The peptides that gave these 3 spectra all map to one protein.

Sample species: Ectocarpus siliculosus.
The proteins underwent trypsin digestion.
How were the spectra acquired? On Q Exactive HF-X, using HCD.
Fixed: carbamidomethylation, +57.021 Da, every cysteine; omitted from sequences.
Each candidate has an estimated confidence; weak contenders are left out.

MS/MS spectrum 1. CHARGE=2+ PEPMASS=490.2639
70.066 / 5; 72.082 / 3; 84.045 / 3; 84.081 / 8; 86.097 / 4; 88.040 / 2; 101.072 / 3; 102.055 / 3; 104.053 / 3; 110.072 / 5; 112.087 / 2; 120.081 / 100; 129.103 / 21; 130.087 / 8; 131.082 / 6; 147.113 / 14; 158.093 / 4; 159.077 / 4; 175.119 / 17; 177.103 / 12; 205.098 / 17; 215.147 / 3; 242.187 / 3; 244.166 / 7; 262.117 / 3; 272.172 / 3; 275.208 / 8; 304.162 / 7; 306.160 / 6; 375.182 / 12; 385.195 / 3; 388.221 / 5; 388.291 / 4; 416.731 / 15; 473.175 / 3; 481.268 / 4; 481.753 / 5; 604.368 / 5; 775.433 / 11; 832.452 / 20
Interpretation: FGGNSELKK
Match probability: 0.99
Interpreted peaks:
147.113,y1+
275.208,y2+
388.291,y3+
604.368,y5+
775.433,y7+
388.221,y7++
832.452,y8+
416.731,y8++
205.098,b2+
262.117,b3+
129.103,y1-H2O+
130.087,y1-NH3+
177.103,a2+
481.753,prec-NH3++
242.187,int. LK
84.045,immonium E-H2O
84.081,immonium K-NH3
86.097,immonium L/I
102.055,immonium E
120.081,immonium F

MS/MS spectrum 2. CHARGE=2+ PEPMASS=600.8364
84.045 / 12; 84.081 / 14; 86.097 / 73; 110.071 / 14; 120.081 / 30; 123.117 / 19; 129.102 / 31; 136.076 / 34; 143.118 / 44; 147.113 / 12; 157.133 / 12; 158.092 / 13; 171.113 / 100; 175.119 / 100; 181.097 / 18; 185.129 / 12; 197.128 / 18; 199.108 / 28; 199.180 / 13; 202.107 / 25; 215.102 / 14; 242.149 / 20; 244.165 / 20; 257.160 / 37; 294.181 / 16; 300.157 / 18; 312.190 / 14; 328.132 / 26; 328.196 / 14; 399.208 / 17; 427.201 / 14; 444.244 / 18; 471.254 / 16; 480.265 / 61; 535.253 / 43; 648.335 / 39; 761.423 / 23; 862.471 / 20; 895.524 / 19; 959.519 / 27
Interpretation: GLAPTLLGSM(ox)PK
Match probability: 0.99
Interpreted peaks:
147.113,y1+
244.165,y2+
535.253,y5+
648.335,y6+
761.423,y7+
862.471,y8+
959.519,y9+
480.265,y9++
171.113,b2+
242.149,b3+
129.102,y1-H2O+
895.524,y9-CH4SO+
471.254,y9-H2O++
143.118,a2+
157.133,int. LA-CO
181.097,int. PT-H2O
185.129,int. LA
199.108,int. PT
294.181,int. PTL-H2O
312.190,int. PTL
84.081,immonium K-NH3
86.097,immonium L/I

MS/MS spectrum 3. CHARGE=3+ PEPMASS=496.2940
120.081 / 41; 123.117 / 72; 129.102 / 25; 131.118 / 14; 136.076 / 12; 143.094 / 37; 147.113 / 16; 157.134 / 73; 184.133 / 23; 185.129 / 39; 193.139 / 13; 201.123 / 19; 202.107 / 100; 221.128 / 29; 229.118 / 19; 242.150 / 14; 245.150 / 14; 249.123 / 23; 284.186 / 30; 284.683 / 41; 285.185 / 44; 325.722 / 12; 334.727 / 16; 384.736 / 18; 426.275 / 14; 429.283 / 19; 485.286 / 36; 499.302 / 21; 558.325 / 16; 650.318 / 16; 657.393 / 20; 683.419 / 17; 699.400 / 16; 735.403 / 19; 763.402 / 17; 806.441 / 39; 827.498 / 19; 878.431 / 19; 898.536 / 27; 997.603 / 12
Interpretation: IQTFVAGIVEGPKK
Match probability: 0.99
Interpreted peaks:
147.113,y1+
429.283,y4+
558.325,y5+
657.393,y6+
827.498,y8+
898.536,y9+
997.603,y10+
499.302,y10++
242.150,b2+
129.102,y1-H2O+
120.081,immonium F

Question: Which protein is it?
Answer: Uncharacterized protein (Esi_0046_0111, D7G1Z4).

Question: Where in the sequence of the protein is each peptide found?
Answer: GLAPTLLGSMPK (72-83), FGGNSELKK (88-96), IQTFVAGIVEGPKK (279-292).

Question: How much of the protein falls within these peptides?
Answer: Sequence coverage is 12% (35 of 292 residues).